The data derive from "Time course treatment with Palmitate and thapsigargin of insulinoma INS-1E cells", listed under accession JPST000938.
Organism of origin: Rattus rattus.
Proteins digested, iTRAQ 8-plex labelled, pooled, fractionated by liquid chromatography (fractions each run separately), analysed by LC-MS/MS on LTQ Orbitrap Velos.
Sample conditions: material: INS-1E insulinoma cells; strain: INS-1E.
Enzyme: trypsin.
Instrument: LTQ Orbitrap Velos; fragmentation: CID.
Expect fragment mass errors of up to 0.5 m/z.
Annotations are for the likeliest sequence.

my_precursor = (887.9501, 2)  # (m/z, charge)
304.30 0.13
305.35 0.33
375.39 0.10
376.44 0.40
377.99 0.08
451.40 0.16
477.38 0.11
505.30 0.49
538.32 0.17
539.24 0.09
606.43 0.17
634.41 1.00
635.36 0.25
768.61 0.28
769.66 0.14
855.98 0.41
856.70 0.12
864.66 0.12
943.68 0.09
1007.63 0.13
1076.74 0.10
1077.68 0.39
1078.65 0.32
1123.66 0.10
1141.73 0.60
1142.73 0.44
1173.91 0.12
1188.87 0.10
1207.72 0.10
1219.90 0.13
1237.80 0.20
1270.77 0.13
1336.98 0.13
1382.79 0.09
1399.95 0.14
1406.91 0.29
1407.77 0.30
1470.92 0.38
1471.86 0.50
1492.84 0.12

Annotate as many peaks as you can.
451.40 y1; 538.32 y2; 768.61 y4; 1141.73 y7; 1270.77 y8; 1399.95 y9; 376.44 b1; 505.30 b2; 634.41 b3; 1007.63 b6; 1237.80 b8; 1123.66 y7-H2O; 1382.79 y9-NH3; 477.38 a2; 606.43 a3; 635.36 b3 isotope; 769.66 y4 isotope; 1142.73 y7 isotope

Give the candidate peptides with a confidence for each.
1. [+304.2054]-AEEPM[+15.9949]ETESK[+304.2054] [firm]